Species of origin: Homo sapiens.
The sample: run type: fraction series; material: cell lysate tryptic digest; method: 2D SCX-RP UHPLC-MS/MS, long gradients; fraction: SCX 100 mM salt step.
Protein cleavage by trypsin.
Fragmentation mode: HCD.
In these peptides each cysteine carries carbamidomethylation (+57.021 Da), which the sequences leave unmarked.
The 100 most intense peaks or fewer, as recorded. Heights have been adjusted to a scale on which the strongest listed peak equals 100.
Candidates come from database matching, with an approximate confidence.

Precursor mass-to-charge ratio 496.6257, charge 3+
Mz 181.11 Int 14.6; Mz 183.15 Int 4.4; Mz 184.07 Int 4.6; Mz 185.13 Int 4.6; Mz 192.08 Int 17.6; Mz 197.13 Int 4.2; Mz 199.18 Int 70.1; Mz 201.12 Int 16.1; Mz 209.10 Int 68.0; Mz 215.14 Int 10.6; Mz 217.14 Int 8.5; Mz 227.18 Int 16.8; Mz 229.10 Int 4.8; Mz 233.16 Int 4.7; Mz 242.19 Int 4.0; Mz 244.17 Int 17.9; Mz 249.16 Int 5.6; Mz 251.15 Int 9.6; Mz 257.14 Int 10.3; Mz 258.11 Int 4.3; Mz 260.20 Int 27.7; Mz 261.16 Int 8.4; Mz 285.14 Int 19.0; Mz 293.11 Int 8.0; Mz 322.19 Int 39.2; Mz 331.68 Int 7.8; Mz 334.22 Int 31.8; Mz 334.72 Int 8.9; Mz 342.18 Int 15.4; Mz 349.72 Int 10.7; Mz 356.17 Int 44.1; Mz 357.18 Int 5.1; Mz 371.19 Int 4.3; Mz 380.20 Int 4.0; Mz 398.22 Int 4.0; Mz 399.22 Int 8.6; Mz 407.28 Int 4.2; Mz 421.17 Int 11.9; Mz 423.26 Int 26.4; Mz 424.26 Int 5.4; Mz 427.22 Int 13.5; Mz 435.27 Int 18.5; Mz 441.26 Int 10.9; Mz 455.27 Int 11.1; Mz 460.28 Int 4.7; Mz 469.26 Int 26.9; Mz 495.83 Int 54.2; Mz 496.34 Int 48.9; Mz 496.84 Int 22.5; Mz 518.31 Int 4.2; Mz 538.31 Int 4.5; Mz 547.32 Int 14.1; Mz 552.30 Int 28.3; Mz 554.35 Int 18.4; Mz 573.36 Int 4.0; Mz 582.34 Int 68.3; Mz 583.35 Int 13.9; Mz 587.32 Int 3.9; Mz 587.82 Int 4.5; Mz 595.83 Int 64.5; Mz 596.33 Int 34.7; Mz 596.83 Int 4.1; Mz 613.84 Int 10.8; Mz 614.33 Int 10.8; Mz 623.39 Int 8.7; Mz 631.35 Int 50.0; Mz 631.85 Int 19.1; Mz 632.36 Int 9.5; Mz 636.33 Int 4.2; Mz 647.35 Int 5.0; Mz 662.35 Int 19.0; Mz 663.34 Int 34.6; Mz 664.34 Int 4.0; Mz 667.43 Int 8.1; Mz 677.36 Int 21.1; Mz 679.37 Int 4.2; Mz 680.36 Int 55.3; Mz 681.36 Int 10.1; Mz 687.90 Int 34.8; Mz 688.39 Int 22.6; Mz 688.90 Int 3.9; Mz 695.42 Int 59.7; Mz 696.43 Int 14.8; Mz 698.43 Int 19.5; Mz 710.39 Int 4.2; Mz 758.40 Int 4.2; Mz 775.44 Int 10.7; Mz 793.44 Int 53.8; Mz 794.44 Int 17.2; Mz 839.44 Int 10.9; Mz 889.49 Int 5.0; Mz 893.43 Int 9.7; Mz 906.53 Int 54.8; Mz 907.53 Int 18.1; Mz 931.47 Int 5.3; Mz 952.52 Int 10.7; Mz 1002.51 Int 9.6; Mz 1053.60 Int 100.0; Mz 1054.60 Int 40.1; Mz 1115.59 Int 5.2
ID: IIAHFLIQQ[Deamidated]YLK, near certain, 98%
PTMs: deamidation on Q9
Formula: C73H114N16O17
Theoretical neutral mass: 1486.8548 Da
Precursor mass error: +0.3 ppm
Intensity explained: 70%
Cleavages seen: 10 of 11
Protein match: ATP-dependent DNA helicase Q1 (RECQL, P46063)
Protein positions: 545-556
Observed mass: 1486.855 Da
Assignments:
m/z 260.20: y(2)
m/z 423.26: y(3)
m/z 552.30: y(4)
m/z 680.36: y(5)
m/z 793.44: y(6)
m/z 906.53: y(7)
m/z 1053.60: y(8)
m/z 595.83: y(9)++
m/z 631.35: y(10)++
m/z 687.90: y(11)++
m/z 227.18: b(2)
m/z 435.27: b(4)
m/z 582.34: b(5)
m/z 695.42: b(6)
m/z 242.19: y(2)-H2O
m/z 663.34: y(5)-NH3
m/z 587.32: y(9)-NH3++
m/z 460.28: b(8)-NH3++
m/z 199.18: a(2)
m/z 407.28: a(4)
m/z 554.35: a(5)
m/z 667.43: a(6)
m/z 181.11: int. AH-CO
m/z 185.13: int. IA
m/z 209.10: int. AH
m/z 233.16: int. FL-CO
m/z 257.14: int. HF-CO
m/z 258.11: int. QQ[Deamidated]
m/z 261.16: int. FL
m/z 285.14: int. HF
m/z 293.11: int. Q[Deamidated]Y
m/z 322.19: int. IAH
m/z 356.17: int. AHF
m/z 371.19: int. IQQ[Deamidated]
m/z 421.17: int. QQ[Deamidated]Y
m/z 469.26: int. IAHF
m/z 357.18: int. AHF M+1
m/z 583.35: b(5) M+1
m/z 587.82: y(9)-NH3++ M+1
m/z 596.33: y(9)++ M+1
m/z 596.83: y(9)++ M+2
m/z 631.85: y(10)++ M+1
m/z 632.36: y(10)++ M+2
m/z 664.34: y(5)-NH3 M+1
m/z 681.36: y(5) M+1
m/z 688.39: y(11)++ M+1
m/z 688.90: y(11)++ M+2
m/z 696.43: b(6) M+1
m/z 794.44: y(6) M+1
m/z 907.53: y(7) M+1
m/z 1054.60: y(8) M+1